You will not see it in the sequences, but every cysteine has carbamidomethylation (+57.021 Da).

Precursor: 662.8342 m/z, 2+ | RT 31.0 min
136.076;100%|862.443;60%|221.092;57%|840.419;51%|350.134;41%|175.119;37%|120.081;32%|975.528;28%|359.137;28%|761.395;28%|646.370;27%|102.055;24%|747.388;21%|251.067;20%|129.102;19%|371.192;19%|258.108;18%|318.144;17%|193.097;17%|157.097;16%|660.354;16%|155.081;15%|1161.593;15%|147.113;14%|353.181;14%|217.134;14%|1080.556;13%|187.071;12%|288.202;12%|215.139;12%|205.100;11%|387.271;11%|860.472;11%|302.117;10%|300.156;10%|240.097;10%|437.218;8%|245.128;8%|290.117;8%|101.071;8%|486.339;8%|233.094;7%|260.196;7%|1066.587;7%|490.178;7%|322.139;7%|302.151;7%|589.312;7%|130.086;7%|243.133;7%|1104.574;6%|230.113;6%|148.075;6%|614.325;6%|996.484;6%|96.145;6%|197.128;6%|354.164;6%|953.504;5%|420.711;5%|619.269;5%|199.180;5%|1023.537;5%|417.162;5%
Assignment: YGELTDCVVIR (confidence 99%)
Molecular formula: C57H93N15O19S; Explained intensity: 50%; Precursor neutral mass: 1323.654 Da; Order not fixed by the main ion series: none
Labelled peaks:
136.076;100% Y immonium|862.443;60% y7|221.092;57% b2|840.419;51% ?|350.134;41% b3|175.119;37% y1|120.081;32% ?|975.528;28% y8|359.137;28% ?|761.395;28% y6|646.370;27% y5|102.055;24% E immonium|747.388;21% ?|251.067;20% ?|129.102;19% ?|371.192;19% ?|258.108;18% ?|318.144;17% ?|193.097;17% a2|157.097;16% ?|660.354;16% ?|155.081;15% ?|1161.593;15% y10|147.113;14% ?|353.181;14% ?|217.134;14% ?|1080.556;13% ?|187.071;12% internal-GE|288.202;12% y2|215.139;12% internal-LT|205.100;11% ?|387.271;11% y3|860.472;11% ?|302.117;10% ?|300.156;10% internal-GEL|240.097;10% ?|437.218;8% ?|245.128;8% ?|290.117;8% ?|101.071;8% ?|486.339;8% y4|233.094;7% ?|260.196;7% ?|1066.587;7% ?|490.178;7% ?|322.139;7% a3|302.151;7% ?|589.312;7% ?|130.086;7% ?|243.133;7% internal-EL|1104.574;6% y9|230.113;6% ?|148.075;6% ?|614.325;6% ?|996.484;6% ?|96.145;6% ?|197.128;6% internal-LT-H2O|354.164;6% ?|953.504;5% ?|420.711;5% ?|619.269;5% ?|199.180;5% ?|1023.537;5% ?|417.162;5% ?

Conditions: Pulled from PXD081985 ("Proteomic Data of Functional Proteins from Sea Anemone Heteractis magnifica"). Recorded for this sample: organism: Heteractis magnifica; material: tentacle tissue. The peptides result from digestion with trypsin. The instrument was Q Exactive, and the fragmentation method was HCD.